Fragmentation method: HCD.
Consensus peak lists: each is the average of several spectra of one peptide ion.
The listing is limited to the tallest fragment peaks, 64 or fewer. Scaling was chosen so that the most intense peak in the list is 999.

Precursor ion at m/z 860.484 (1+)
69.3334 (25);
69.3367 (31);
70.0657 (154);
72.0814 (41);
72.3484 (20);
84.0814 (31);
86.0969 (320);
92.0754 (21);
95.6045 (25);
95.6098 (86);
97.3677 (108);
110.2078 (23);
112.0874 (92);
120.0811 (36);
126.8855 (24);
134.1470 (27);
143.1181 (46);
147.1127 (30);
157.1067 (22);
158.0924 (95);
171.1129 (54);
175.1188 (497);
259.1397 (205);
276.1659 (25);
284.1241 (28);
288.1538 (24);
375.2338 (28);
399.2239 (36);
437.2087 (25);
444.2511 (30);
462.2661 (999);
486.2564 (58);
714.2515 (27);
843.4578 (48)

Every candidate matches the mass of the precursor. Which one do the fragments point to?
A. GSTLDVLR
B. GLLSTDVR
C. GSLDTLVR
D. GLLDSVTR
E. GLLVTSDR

Option D.

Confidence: 99%
Marked peaks: imm V (72.0814), imm L/I (86.0969), imm R-NH3 (112.0874), a2 (143.1181), y1-H2O (157.1067), b2 (171.1129), y1 (175.1188), y2 (276.1659), internal SVT (288.1538), y3 (375.2338), b4 (399.2239), y4-H2O (444.2511), y4 (462.2661), b5 (486.2564), precursor-NH3 (843.4578)